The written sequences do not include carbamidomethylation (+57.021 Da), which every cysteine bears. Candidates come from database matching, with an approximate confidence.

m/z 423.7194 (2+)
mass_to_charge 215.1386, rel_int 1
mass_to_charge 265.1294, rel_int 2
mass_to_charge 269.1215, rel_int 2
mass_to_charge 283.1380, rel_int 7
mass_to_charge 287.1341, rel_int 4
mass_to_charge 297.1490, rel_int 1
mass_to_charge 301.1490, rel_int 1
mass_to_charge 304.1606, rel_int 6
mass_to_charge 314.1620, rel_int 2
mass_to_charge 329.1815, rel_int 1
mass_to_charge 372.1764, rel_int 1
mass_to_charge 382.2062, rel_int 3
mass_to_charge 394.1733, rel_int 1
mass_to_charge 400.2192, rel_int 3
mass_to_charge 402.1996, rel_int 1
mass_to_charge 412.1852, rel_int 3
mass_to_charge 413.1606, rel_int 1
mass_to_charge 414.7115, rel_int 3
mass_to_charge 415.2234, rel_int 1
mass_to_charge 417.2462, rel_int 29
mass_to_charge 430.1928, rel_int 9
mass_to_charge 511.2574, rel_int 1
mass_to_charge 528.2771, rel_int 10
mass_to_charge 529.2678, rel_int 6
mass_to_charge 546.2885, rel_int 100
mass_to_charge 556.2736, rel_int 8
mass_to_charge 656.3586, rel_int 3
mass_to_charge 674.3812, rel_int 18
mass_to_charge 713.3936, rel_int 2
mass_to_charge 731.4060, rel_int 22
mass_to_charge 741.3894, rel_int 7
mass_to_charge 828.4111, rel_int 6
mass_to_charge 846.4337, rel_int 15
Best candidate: DGKEIER, probability 99%
PTMs: none | Elemental formula: C34H59N11O14 | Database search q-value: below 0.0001 | Protein's organism: Caulobacter vibrioides | Residues the ladder does not order: E6-R7
Ions assigned: 304.1606 = y2; 417.2462 = y3; 546.2885 = y4; 674.3812 = y5; 731.4060 = y6; 301.1490 = b3; 430.1928 = b4; 287.1341 = y2-NH3; 400.2192 = y3-NH3; 528.2771 = y4-H2O; 529.2678 = y4-NH3; 329.1815 = y5-NH3 2+; 713.3936 = y6-H2O; 283.1380 = b3-H2O; 412.1852 = b4-H2O; 413.1606 = b4-NH3; 402.1996 = a4; 414.7115 = p-H2O 2+; 846.4337 = p; 372.1764 = internal-EIE

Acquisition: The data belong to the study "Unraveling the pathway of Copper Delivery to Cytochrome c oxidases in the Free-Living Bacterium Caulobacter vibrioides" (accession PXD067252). The sample is from Caulobacter vibrioides NA1000. Recorded for this sample: strain: NA1000; material: whole cells. The sample was digested using trypsin. The experiment used timsTOF Pro as its mass spectrometer.